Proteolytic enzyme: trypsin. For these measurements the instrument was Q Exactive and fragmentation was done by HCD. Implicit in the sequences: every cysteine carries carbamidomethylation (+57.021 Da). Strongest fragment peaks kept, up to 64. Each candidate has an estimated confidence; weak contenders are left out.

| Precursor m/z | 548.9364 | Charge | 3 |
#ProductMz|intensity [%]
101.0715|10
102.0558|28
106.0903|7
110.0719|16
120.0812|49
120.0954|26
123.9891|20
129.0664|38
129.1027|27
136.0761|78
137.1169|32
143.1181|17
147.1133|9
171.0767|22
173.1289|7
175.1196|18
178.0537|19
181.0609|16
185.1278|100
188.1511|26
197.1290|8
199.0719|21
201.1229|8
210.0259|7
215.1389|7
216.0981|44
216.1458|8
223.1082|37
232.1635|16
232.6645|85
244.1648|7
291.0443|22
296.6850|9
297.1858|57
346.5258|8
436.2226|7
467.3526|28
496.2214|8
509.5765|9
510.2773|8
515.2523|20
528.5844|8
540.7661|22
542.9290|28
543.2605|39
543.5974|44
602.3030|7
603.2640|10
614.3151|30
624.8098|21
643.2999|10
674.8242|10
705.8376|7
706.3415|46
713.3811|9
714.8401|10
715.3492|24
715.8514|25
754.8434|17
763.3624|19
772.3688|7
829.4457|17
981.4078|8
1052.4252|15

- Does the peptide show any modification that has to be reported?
  Yes. Modification entry: a heavy SILAC label on R6, a heavy SILAC label on R11 and a heavy SILAC label on R12.

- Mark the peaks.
  185.13 [y1], 232.66 [y3(2+)], 297.19 [y4(2+)], 436.22 [y6(2+)], 715.35 [y10(2+)], 772.37 [y11(2+)], 515.25 [y11(3+)], 216.10 [b2], 1052.43 [b8], 510.28 [y7-H2O(2+)], 624.81 [y9-H2O(2+)], 706.34 [y10-H2O(2+)], 763.36 [y11-H2O(2+)], 199.07 [b2-NH3], 542.93 [precursor-H2O(3+)], 543.26 [precursor-NH3(3+)], 102.06 [imm(E)], 136.08 [imm(Y)], 543.60 [precursor-NH3(3+) isotope], 715.85 [y10(2+) isotope]

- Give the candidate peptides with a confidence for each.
  TNYNDR[+10.0083]YDEIR[+10.0083]R[+10.0083] [very strong, 98%]